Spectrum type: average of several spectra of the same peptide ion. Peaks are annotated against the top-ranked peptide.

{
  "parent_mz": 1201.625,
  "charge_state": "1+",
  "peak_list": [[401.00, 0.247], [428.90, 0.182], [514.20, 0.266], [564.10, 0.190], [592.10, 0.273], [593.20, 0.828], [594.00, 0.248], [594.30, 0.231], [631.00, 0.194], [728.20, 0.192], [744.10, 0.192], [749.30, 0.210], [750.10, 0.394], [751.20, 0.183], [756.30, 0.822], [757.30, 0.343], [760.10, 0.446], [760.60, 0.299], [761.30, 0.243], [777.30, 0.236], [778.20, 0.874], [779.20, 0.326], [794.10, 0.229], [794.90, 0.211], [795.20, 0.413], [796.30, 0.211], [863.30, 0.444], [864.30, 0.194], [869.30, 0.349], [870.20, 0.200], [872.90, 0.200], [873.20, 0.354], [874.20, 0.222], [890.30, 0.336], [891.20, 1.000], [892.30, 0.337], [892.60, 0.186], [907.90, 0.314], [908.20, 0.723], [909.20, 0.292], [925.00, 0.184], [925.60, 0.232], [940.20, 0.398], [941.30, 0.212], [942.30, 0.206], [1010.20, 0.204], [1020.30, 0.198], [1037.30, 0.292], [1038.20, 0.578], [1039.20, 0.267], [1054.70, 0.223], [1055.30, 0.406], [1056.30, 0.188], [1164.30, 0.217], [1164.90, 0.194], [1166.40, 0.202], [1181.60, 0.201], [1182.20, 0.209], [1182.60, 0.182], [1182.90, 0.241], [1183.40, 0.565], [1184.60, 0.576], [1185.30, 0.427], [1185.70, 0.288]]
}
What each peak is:
593.20	y5
756.30	y6
757.30	y6 13C
777.30	b7-H2O
795.20	b7
796.30	b7 13C
869.30	y7
870.20	y7 13C
890.30	b8-H2O
908.20	b8
909.20	b8 13C
940.20	y8
941.30	y8 13C
1037.30	b9-H2O
1055.30	b9
1056.30	b9 13C
1183.40	prec-H2O
Best hit: FNALYGEIFK [99%]
Monoisotopic mass: 1200.6179 Da
Explained intensity: 33%
Backbone bonds with an ion: 7 of 9
Residues whose order the peaks leave open: F1-N2, G6-E7

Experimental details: This one is from Escherichia coli. Fragmented by CID. Expect fragment mass errors of up to 0.5 m/z.